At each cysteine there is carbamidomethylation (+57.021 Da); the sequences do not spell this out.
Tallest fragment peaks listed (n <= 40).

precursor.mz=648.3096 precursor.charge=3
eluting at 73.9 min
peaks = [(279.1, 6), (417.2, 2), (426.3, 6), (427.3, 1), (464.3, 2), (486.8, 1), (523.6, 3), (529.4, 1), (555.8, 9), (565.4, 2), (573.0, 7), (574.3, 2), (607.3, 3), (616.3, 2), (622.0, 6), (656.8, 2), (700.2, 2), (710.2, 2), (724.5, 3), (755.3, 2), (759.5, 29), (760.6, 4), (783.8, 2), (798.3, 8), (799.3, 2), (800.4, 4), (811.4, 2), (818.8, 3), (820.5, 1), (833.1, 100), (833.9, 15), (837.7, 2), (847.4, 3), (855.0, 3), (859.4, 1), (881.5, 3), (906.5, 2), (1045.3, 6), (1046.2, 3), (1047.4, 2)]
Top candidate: none found

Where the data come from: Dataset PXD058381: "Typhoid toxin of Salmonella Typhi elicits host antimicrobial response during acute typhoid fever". The sample analysed here came from Homo sapiens. The sample: material: blood plasma, immunodepleted of 14 abundant proteins. enzyme=trypsin. The measurements used LTQ Orbitrap Elite as the mass spectrometer and CID for fragmentation. Fragment tolerance: 0.5 m/z.